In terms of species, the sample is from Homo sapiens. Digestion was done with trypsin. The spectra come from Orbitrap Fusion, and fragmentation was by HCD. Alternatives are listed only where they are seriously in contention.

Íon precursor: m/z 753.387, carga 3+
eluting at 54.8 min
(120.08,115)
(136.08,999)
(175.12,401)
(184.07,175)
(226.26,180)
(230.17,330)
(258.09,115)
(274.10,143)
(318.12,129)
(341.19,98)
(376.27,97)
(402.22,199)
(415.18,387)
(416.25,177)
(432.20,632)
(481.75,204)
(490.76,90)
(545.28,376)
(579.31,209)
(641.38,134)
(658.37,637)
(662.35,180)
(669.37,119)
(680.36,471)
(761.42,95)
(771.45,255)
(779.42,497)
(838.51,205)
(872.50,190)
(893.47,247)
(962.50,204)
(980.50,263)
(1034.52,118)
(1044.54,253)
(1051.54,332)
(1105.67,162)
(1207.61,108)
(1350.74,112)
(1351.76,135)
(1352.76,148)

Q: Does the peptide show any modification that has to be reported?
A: Yes, list a TMT 6/10/11-plex tag on the N-terminus and carbamidomethylation on C16.

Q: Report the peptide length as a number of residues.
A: Residues: 17.

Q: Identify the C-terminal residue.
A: Residue: arginine (R).

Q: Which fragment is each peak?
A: 175.12 (y1 +R), 432.20 (y3 +PC[+57.0215]), 545.28 (y4 +I), 658.37 (y5 +I), 771.45 (y6 +I), 872.50 (y7 +T), 1044.54 (y9 +GD), 1207.61 (y10 +Y), 416.25 (b1 +[+229.1629]-W), 579.31 (b2 +Y), 680.36 (b3 +T), 779.42 (b4 +V), 893.47 (b5 +N), 980.50 (b6 +S), 1051.54 (b7 +A), 318.12 (y2-NH3), 415.18 (y3-NH3), 662.35 (b3-H2O), 761.42 (b4-H2O), 962.50 (b6-H2O), 1034.52 (b7-NH3), 258.09 (int. PC[+57.0215]), 274.10 (int. GDT), 136.08 (Y immonium), 230.17 (cleaved tag)

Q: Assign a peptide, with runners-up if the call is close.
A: [+229.1629]-WYTVNSAYGDTIIIPC[+57.0215]R (0.99)

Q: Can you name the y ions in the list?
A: y1, y3, y4, y5, y6, y7, y9 and y10.

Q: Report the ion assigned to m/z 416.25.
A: m/z 416.25 is identified as b1, representing the first residue (W), charge 1+.

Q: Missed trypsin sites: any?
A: No, none.